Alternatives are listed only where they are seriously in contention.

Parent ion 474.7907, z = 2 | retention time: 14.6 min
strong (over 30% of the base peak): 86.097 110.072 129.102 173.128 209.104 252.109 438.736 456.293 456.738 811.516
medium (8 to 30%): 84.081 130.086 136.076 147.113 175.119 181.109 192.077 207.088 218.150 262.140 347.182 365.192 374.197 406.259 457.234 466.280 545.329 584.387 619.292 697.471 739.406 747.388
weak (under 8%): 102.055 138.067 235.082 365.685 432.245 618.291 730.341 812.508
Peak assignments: 175.12: y1 | 456.29: y4 | 584.39: y5 | 697.47: y6 | 811.52: y7 | 406.26: y7²⁺ | 252.11: b2 | 365.19: b3 | 235.08: b2-NH3 | 347.18: b3-H2O | 466.28: parent-NH3²⁺ | 84.08: imm. K-NH3 | 86.10: imm. L/I | 110.07: imm. H
Likeliest peptide: HNLKPLAR, 99%
Elemental formula: C42H73N15O10 | Monoisotopic mass: 947.5665 Da | Matched intensity: 45% | Bond coverage: 5 of 7 | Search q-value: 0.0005 | Organism: Psylliodes chrysocephalus | Order not shown by the fragments: P5-A7

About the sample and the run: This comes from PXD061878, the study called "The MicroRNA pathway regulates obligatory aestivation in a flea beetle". The biological material was derived from Psylliodes chrysocephalus. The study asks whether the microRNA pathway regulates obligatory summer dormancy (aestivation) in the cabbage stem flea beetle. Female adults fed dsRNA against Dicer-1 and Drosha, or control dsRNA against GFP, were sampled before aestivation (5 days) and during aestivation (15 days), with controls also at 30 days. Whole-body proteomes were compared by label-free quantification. Whole bodies of four females pooled, urea/thiourea extraction, chloroform/methanol precipitation, trypsin digestion in RapiGest, C18 StageTip cleanup; nano-LC reversed phase on Q Exactive HF, data-dependent top-10 HCD, label-free quantification in MaxQuant. Sample details: material: whole body, adult females (pool of 4). The proteins underwent trypsin digestion. Fragmentation was carried out by HCD.